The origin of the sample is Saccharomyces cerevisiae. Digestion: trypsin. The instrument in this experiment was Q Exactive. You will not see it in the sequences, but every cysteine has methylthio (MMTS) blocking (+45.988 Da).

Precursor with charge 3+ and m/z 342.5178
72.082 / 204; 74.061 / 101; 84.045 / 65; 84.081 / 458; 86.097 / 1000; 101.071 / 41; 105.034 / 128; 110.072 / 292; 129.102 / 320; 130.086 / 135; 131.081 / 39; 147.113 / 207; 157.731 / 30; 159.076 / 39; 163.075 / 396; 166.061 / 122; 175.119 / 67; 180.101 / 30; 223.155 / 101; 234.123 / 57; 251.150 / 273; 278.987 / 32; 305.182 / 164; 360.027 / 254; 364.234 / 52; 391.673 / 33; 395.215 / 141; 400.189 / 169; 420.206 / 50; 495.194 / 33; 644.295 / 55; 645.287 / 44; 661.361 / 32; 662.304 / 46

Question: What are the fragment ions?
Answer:
- 147.11: y1
- 74.06: y1^2+
- 305.18: y3
- 420.21: y4
- 662.30: y6
- 400.19: y7^2+
- 364.23: b3
- 129.10: y1-18
- 130.09: y1-17
- 644.30: y6-18
- 645.29: y6-17
- 391.67: y7-17^2+
- 131.08: internal-GT-28
- 159.08: internal-GT
- 223.16: internal-LH-28
- 251.15: internal-LH
- 495.19: internal-HQND
- 84.05: imm(Q-17)
- 84.08: imm(K-17)
- 86.10: imm(L/I)
- 101.07: imm(Q)
- 110.07: imm(H)

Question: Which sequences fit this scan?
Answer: {"LLHQNDGTK": "near certain, 99%"}